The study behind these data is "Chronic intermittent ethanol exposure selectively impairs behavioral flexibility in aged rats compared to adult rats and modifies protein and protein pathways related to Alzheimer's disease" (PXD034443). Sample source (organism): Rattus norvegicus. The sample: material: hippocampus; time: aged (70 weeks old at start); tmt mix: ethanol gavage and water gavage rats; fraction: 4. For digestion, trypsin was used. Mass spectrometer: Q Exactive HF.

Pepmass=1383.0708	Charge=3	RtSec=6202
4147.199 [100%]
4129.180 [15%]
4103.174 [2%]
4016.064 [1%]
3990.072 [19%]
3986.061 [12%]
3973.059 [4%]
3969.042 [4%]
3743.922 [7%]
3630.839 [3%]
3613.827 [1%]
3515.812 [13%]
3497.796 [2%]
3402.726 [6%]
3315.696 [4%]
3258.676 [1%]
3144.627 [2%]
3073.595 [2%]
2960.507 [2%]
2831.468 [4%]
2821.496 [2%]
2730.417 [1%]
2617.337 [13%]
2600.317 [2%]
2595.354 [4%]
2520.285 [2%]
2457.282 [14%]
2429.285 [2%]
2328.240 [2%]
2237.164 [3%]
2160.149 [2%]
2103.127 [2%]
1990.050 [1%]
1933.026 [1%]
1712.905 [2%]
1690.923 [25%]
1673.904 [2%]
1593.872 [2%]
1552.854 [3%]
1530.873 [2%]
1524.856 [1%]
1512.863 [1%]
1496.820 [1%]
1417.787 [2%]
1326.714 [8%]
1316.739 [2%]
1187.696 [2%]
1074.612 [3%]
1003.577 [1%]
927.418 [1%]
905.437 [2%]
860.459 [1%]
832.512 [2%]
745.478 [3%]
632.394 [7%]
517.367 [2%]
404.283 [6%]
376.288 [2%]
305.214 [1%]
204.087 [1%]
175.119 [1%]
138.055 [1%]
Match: [TMTpro]-VLDLSGNALETLPPGEGLGPAEPPGLPQLQSLNLSGNR with a sodium ion in place of a proton (+21.982 Da); the site is not settled
Confidence: fairly confident, 90%
From protein: Leucine rich repeat containing 47 (Lrrc47, F1LT49)
Organism: Rattus norvegicus
Peak labels:
175.12 y1
860.46 y8
1326.71 y12
1496.82 y14
1593.87 y15
1690.92 y16
2520.29 y25
2617.34 y26
2730.42 y27
2831.47 y28
2960.51 y29
3073.60 y30
3144.63 y31
3258.68 y32
3315.70 y33
3402.73 y34
3515.81 y35
3630.84 y36
3743.92 y37
404.28 b1
517.37 b2
632.39 b3
745.48 b4
832.51 b5
1003.58 b7
1074.61 b8
1187.70 b9
1316.74 b10
1417.79 b11
1530.87 b12
1933.03 b16
1990.05 b17
2103.13 b18
2160.15 b19
2328.24 b21
2457.28 b22
2821.50 b26
3973.06 b37
1673.90 y16-NH3
2600.32 y26-NH3
3497.80 y35-H2O
3613.83 y36-NH3
1512.86 b12-H2O
376.29 a1
2429.29 a22
4147.20 precursor
305.21 tag ion